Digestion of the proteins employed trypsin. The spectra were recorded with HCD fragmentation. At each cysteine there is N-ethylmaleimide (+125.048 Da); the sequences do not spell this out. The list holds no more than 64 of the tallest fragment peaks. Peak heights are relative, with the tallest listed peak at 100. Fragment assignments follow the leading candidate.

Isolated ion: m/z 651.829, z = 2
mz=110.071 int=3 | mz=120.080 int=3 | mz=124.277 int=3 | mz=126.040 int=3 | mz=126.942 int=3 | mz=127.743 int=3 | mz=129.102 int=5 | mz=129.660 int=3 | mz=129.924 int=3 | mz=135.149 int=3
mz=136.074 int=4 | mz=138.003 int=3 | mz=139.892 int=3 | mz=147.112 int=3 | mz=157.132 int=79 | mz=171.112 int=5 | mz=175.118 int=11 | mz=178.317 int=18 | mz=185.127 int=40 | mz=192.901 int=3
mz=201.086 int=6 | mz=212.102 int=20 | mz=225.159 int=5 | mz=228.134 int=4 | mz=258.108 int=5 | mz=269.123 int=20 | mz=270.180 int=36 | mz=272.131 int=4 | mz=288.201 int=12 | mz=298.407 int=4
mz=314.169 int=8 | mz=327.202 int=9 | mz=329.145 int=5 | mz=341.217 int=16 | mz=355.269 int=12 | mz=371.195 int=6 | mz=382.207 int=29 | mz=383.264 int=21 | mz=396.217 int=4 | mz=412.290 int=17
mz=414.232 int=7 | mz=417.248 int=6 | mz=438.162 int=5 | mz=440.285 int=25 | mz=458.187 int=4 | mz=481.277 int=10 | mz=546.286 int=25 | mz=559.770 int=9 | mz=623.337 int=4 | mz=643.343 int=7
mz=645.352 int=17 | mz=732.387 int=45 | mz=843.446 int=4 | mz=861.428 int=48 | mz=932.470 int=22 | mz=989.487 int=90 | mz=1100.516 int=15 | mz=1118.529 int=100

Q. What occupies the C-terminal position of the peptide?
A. Arginine, symbol R.

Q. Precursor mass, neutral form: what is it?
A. 1301.643 Da, calculated as (m/z − 1.00728) × 2.

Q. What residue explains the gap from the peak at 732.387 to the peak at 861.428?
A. Observed difference: 129.041. Matching residue: glutamate (E). Residue mass: 129.043.

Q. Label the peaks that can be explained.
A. [(157.132, "a2"), (175.118, "y1"), (185.127, "b2"), (201.086, "int. AE"), (258.108, "int. EGA"), (288.201, "y2"), (314.169, "b3"), (371.195, "b4"), (417.248, "y3"), (546.286, "y4"), (559.770, "y10 2+"), (645.352, "y5"), (732.387, "y6"), (861.428, "y7"), (932.470, "y8"), (989.487, "y9"), (1100.516, "y10-H2O"), (1118.529, "y10")]

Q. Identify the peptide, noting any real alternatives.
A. AIEGAESVEEIR (confidence 0.99)

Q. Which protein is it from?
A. U2 small nuclear ribonucleoprotein A' (RHTO0S_02e10616g, A0A061AHP5, Rhodotorula toruloides), residues 229 to 240; the same sequence is also encoded elsewhere (other genes: 1).